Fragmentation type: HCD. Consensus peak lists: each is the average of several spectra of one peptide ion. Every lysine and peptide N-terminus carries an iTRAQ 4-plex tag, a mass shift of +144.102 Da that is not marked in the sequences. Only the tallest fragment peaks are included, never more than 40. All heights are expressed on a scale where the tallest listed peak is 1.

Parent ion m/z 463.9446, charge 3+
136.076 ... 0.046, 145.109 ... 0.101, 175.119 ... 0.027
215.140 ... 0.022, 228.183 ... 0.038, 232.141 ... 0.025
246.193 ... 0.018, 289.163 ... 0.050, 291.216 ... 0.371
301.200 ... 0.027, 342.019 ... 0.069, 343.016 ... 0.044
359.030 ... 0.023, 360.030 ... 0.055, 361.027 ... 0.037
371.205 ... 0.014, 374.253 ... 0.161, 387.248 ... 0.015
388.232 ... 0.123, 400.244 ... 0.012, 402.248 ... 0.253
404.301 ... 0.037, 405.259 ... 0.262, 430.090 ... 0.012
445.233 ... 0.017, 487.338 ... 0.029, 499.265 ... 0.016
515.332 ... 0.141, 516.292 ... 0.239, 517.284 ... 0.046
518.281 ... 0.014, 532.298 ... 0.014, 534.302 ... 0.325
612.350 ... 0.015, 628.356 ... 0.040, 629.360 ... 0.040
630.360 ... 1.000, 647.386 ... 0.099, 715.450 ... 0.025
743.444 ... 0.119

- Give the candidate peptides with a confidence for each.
  SGIIDIIENK
Confidence: secure
Also possible: none

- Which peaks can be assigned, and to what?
  145.109 is tag ion | 232.141 is b1 | 289.163 is b2 | 291.216 is y1 | 374.253 is a3 | 387.248 is y2-H2O | 388.232 is y2-NH3 | 402.248 is b3 | 405.259 is y2 | 487.338 is a4 | 515.332 is b4 | 516.292 is y3-H2O | 534.302 is y3 | 612.350 is b5-H2O | 630.360 is b5 | 647.386 is y4 | 715.450 is a6 | 743.444 is b6

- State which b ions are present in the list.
  b1, b2, b3, b4, b5 and b6.

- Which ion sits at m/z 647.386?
  Peak at m/z 647.386, assigned y4: the last 4 residues (IENK), charge 1+.

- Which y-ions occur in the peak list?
  y1, y2, y3 and y4.